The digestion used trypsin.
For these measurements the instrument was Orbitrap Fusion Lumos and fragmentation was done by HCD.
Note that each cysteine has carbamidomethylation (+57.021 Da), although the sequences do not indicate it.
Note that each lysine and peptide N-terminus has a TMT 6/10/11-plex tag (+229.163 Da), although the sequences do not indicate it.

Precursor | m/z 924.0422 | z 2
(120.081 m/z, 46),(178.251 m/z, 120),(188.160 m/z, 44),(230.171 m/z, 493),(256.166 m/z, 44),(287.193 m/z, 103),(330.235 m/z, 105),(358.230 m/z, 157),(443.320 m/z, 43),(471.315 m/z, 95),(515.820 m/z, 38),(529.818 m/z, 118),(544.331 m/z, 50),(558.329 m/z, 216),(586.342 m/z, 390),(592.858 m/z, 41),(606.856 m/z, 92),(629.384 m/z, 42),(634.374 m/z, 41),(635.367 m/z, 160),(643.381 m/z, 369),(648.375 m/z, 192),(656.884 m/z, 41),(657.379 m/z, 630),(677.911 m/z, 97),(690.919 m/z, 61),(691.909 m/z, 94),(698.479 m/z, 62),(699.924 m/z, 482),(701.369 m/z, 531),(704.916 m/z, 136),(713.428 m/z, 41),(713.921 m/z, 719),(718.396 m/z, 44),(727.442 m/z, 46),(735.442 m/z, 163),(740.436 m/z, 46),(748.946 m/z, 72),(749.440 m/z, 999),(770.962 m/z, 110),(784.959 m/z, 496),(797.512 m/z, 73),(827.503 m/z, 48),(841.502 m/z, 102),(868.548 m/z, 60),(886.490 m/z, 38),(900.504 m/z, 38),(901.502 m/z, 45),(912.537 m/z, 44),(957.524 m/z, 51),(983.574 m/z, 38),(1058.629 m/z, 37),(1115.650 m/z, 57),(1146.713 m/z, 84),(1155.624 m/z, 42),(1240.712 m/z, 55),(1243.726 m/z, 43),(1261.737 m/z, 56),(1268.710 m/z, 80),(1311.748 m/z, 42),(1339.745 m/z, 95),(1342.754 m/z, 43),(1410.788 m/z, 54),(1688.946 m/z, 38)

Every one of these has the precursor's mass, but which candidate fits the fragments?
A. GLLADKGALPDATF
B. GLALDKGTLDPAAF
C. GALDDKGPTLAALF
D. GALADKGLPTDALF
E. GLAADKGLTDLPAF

Answer: C

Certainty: 99%
What each peak is: 749.440 b11++, 713.921 b10++, 657.379 b9++, 701.369 b5, 784.959 b12++, 230.171 intact tag, 586.342 b4, 558.329 b7++, 648.375 b9-H2O++, 358.230 b2, 704.916 b10-H2O++, 330.235 a2, 287.193 b1, 841.502 b13++, 471.315 b3, 606.856 b8++, 1146.713 y9, 1115.650 b7, 1261.737 y10, 740.436 b11-H2O++, 120.081 immonium F, 256.166 int(LAA), 1243.726 y10-H2O, 443.320 a3, 1058.629 b6